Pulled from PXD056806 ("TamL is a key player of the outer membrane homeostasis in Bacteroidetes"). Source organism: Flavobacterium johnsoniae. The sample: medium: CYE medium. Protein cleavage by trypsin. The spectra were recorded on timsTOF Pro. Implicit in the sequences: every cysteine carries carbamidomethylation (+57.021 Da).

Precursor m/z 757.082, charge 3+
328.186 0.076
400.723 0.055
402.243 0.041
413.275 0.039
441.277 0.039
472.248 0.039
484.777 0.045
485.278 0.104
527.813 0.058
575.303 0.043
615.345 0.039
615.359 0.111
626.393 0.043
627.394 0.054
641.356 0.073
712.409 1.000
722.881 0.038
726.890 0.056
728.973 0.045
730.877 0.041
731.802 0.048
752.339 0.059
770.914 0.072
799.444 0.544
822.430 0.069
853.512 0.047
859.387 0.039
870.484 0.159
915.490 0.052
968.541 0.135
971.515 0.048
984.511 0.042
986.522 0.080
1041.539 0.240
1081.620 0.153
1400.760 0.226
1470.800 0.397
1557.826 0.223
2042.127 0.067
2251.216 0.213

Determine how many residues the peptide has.
Residues: 23.

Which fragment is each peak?
mz,ion
402.24,y3
615.36,y6
712.41,y7
799.44,y8
870.48,y9
984.51,y10
1041.54,y11
822.43,y17²⁺
971.52,y20²⁺
328.19,b3
441.28,b4
626.39,b6
968.54,b10
484.78,b10²⁺
1081.62,b11
1470.80,b15
1557.83,b16
726.89,b15-H2O²⁺
770.91,b16-NH3²⁺
413.28,a4

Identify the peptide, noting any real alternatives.
VEVLKGPSSALFGNASPGGVLNR
Confidence: 99%

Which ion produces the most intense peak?
The signal at m/z 712.409 corresponds to y7, namely the last 7 residues (PGGVLNR), charge 1+.

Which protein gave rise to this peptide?
TonB-dependent receptor (BKM63_19530, A0A1J7BN65), residues 211 to 233; number of other genes with the same peptide: 1.

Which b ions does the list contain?
b3, b4, b6, b10, b11, b15 and b16.

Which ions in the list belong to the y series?
y3, y6, y7, y8, y9, y10, y11, y17 and y20.